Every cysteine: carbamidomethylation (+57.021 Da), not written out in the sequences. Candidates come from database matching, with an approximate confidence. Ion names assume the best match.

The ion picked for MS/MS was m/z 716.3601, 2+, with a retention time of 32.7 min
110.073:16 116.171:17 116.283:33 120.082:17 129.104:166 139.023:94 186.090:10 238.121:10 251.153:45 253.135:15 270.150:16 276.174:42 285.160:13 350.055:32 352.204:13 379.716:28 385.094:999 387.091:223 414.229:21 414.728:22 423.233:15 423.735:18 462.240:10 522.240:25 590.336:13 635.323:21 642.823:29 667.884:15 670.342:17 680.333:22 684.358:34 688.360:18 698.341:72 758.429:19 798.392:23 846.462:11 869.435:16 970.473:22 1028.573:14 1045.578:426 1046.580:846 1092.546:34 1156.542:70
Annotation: 522.240 -> y5, 635.323 -> y6 +L, 798.392 -> y7 +Y, 869.435 -> y8 +A, 970.473 -> y9 +T, 1156.542 -> y11 +GE, 642.823 -> y12²⁺ +K, 276.174 -> b2 +FK, 462.240 -> b4 +GE, 129.104 -> y1-H2O, 1092.546 -> y11-CH4SO, 684.358 -> prec-CH4SO²⁺, 120.082 -> F immonium
Best candidate: FKGETAYLGGM[Oxidation]NK (confidence 90%)
Mods: oxidation on M11
Elemental formula: C63H98N16O20S
Precursor error: +13.4 ppm
Bond coverage: 7 of 12
Protein: 3-hydroxyacyl-[acyl-carrier-protein] dehydratase FabZ (fabZ, A0A2R7ZZH4)
Location: 80-92
Observed mass: 1430.706 Da
Residues the ladder does not order: G3-E4, G9-K13

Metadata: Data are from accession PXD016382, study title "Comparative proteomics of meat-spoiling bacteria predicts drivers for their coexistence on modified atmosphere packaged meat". Sample details: material: bacterial cells; medium: meat simulation medium; time: exponential growth phase. The peptides result from digestion with trypsin. MS/MS on Q Exactive HF-X, fragmentation by HCD.